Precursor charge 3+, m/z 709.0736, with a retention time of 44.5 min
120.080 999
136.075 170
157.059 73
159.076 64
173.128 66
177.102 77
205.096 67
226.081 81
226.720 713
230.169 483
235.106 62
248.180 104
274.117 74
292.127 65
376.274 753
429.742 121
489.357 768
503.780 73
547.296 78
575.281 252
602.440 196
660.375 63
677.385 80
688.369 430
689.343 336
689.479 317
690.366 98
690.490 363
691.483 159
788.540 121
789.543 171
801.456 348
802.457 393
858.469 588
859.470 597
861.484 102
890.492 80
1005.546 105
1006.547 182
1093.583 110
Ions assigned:
376.274: y1
489.357: y2
602.440: y3
689.479: y4
788.540: y5
575.281: b3
688.369: b4
801.456: b5
858.469: b6
1005.546: b7
547.296: a3
660.375: a4
159.076: SA internal
177.102: GF-CO internal
205.096: GF internal
235.106: FS internal
274.117: GFS-H2O internal
292.127: GFS internal
120.080: imm. F
230.169: cleaved tag
859.470: b6 13C
Possible peptides:
1) (tmt)-SEEIIGFSSSAVSILK(tmt) | very strong
PTMs: a TMT 6/10/11-plex tag on the N-terminus and a TMT 6/10/11-plex tag on K16; Monoisotopic mass: 2124.2084 Da; Bonds covered: 10 of 15; Precursor neutral mass: 2124.199 Da; Order not shown by the fragments: S1-E3, S8-A11

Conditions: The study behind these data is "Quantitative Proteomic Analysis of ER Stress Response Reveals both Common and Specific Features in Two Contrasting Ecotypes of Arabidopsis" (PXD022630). Source organism: Arabidopsis thaliana. Sample conditions: material: whole seedlings. Peptides were produced with trypsin as the protease. Fragmentation: HCD; instrument: Q Exactive.